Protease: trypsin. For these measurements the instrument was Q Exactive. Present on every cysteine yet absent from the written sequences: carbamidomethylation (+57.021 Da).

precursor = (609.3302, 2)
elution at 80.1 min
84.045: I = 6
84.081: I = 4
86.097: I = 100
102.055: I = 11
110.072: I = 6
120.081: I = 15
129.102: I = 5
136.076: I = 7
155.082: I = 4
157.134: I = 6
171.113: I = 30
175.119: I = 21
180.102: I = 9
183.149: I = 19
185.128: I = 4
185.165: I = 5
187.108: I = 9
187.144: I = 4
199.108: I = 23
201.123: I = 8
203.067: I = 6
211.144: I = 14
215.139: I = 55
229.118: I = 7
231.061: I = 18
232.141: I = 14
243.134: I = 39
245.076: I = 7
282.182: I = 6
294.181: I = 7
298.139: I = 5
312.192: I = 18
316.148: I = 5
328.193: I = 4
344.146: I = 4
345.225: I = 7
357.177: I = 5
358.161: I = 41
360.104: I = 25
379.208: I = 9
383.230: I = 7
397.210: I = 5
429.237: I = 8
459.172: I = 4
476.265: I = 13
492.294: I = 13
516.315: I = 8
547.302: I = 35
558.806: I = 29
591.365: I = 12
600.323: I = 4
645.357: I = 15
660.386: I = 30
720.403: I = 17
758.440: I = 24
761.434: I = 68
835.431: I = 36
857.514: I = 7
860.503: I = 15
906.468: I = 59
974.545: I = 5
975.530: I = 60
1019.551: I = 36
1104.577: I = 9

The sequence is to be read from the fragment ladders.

The precursor is at m/z 609.3302, its charge is 2+, and its neutral mass is 1216.646 Da.

y series read C-terminus first; origin at water plus a proton (19.018):
y1 175.119: +156.101 = R
y2 232.141: +57.022 = G
y3 379.208: +147.067 = F
y4 492.294: +113.086 = L/I
y5 591.365: +99.071 = V
y6 720.403: +129.038 = E
y7 835.431: +115.028 = D
y8 906.468: +71.037 = A
y9 1019.551: +113.083 = L/I
Whole peptide (MH+) minus the last y ion: 198.10 = possibly P + T (order not shown)

b ladder (N-terminus first), start = proton (1.007):
b2 199.108: +198.101 = possibly P + T (order not shown)
b3 312.192: +113.084 = L/I
b4 383.230: +71.038 = A

Partial sequence: [198.101]LADEVLFGR. Any L could be I.

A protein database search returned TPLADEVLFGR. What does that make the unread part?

198.101 = TP (calculated 198.100)
Its calculated mass is 1216.645 Da, and the precursor gives 1216.646.

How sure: firm
Interpreted peaks:
- 175.12: y1
- 232.14: y2
- 379.21: y3
- 492.29: y4
- 591.37: y5
- 720.40: y6
- 835.43: y7
- 906.47: y8
- 1019.55: y9
- 558.81: y10^2
- 199.11: b2
- 312.19: b3
- 383.23: b4
- 294.18: b3-H2O
- 171.11: a2
- 600.32: precursor-H2O^2
- 157.13: int. LA-CO
- 183.15: int. PL-CO
- 185.13: int. LA
- 201.12: int. EV-CO
- 211.14: int. PL
- 229.12: int. EV
- 245.08: int. DE
- 282.18: int. PLA
- 344.15: int. DEV
- 397.21: int. PLAD
- 84.05: immonium E-H2O
- 86.10: immonium L/I
- 102.06: immonium E
- 120.08: immonium F